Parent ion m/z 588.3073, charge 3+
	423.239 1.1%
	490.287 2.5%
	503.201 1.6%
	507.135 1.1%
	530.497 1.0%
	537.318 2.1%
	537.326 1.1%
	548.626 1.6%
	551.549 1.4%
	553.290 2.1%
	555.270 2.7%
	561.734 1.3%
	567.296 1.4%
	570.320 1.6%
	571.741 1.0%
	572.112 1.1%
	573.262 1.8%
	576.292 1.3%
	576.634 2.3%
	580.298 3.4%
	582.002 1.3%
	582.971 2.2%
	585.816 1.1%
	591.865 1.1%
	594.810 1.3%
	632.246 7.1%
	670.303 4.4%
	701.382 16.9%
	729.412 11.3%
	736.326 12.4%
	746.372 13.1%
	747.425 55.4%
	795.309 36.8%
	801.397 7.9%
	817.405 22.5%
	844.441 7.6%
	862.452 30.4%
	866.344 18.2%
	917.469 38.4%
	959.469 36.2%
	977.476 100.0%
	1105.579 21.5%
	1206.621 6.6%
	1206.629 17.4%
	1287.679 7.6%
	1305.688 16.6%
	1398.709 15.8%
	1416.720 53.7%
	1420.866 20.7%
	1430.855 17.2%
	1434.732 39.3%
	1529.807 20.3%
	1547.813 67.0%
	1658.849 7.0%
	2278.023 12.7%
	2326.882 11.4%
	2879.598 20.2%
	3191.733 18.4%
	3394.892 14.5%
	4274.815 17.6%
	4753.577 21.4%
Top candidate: NTIEVTKDDGTVETIK (0.99)
Modified residues: none; Formula: C74H127N19O30; Mass error: +0.3 ppm; Bonds covered: 9 of 15; Protein's organism: Clostridioides difficile; Observed mass: 1761.900 Da
Annotated peaks:
| m/z | ion |
|---|---|
| 490.287 | y4 |
| 747.425 | y7 |
| 862.452 | y8 |
| 977.476 | y9 |
| 1105.579 | y10 |
| 553.290 | y10^2 |
| 1206.621 | y11 |
| 1305.688 | y12 |
| 1434.732 | y13 |
| 1547.813 | y14 |
| 729.412 | y7-18 |
| 844.441 | y8-18 |
| 959.469 | y9-18 |
| 594.810 | y11-18^2 |
| 1287.679 | y12-18 |
| 1416.720 | y13-18 |
| 1529.807 | y14-18 |

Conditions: The sample was obtained from Clostridioides difficile 630. The study compares the proteomes of Peptoclostridium difficile vegetative cells and spores. 15N-labelled vegetative cells are mixed with unlabelled spores for relative quantification of proteins shared or specific to each cell form. Sample conditions: strain: 630; method: 15N metabolic labelling; ZIC-HILIC fractionation; nanoLC FT-ICR MS/MS. The proteins were cleaved with trypsin.